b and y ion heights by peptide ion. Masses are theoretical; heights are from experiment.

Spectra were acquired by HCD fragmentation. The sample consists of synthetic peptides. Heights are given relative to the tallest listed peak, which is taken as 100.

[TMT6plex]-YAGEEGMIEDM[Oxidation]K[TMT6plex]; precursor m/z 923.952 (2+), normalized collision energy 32
376.276 32 y1
393.234 74 b1
464.271 51 b2
521.292 16 b3
523.311 56 y2
638.338 12 y3
650.335 44 b4
767.381 12 y4
779.377 52 b5
836.399 26 b6
880.465 10 y5
967.439 45 b7
1011.505 2 y6
1068.527 15 y7
1080.523 32 b8
1197.569 9 y8
1209.566 27 b9
1324.593 100 b10
1326.612 2 y9
1383.633 10 y10
1454.670 12 y11
1471.628 2 b11

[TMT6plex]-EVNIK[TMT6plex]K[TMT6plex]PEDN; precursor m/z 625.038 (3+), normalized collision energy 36
359.213 100 b1
458.281 44 b2
474.183 56 y4
521.837 50 b5 2+
572.324 78 b3
594.853 22 y6 2+
651.395 44 y7 2+
685.408 56 b4
700.466 50 b6 2+
708.417 28 y8 2+
757.951 72 y9 2+
831.441 67 y5
1042.666 22 b5

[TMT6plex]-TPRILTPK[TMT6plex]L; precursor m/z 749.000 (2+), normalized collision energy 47
331.218 100 b1
349.232 3 b4 2+
489.360 11 y2
583.895 5 y8 2+
584.372 27 b3
586.413 77 y3
687.460 21 y4
697.456 5 b4
800.544 9 y5
810.540 5 b5
911.588 5 b6

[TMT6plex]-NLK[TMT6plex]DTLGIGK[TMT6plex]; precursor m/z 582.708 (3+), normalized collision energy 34
344.213 7 b1
376.276 6 y1
407.781 8 b3 2+
433.297 26 y2
457.297 4 b2
465.295 100 b4 2+
515.818 25 b5 2+
546.381 8 y3
572.361 37 b6 2+
600.871 27 b7 2+
603.403 34 y4
645.413 7 y8 2+
657.413 14 b8 2+
685.924 4 b9 2+
701.955 7 y9 2+
716.487 7 y5
817.534 21 y6
929.582 1 b4
932.561 2 y7

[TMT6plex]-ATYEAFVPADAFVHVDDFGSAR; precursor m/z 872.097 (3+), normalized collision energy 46
175.119 23 y1
246.156 4 y2
301.207 25 b1
333.188 3 y3
390.210 6 y4
402.255 31 b2
502.233 8 y9 2+
537.278 49 y5
565.318 27 b3
652.305 20 y6
694.361 100 b4
765.398 75 b5
866.400 9 y8
912.466 33 b6
1003.459 8 y9
1011.535 8 b7
1102.528 2 y10
1249.596 1 y11
1320.633 1 y12

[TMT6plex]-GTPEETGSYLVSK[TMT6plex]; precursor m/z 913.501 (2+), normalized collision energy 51
287.192 100 b1
376.276 20 y1
388.239 64 b2
463.308 24 y2
485.292 1 b3
542.316 4 y8 2+
562.376 8 y3
614.335 27 b4
671.359 2 y10 2+
675.460 2 y4
743.377 15 b5
844.425 4 b6
901.446 7 b7
988.478 4 b8

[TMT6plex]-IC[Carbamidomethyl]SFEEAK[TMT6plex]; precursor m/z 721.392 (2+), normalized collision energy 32
343.254 70 b1
376.276 40 y1
447.313 48 y2
503.285 25 b2
576.355 35 y3
590.317 21 b3
705.398 30 y4
737.385 19 b4
852.466 22 y5
866.428 34 b5
939.498 35 y6
995.471 42 b6
1066.508 21 b7
1099.529 100 y7

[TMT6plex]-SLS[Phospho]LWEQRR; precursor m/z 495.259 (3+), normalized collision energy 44
166.114 3 y2 2+
175.119 100 y1
230.143 46 y3 2+
294.664 6 y4 2+
317.202 47 b1
331.220 3 y2
387.704 7 y5 2+
430.286 38 b2
444.246 6 y6 2+
459.279 7 y3
588.321 8 y4
774.401 4 y5

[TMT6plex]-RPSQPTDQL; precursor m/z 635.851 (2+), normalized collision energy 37
132.102 1 y1
260.160 2 y2
349.711 5 b4 2+
386.271 7 b1
398.237 3 b5 2+
448.761 4 b6 2+
506.275 100 b7 2+
570.304 14 b8 2+
573.288 5 y5
698.415 7 b4
885.431 1 y8
896.515 1 b6
1011.542 6 b7

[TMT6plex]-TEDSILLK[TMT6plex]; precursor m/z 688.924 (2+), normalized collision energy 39
331.218 26 b1
376.276 88 y1
460.260 26 b2
489.360 52 y2
575.287 100 b3
602.444 50 y3
662.319 62 b4
715.528 10 y4
775.404 54 b5
802.560 39 y5
888.488 47 b6
917.587 7 y6
1001.572 18 b7
1046.630 7 y7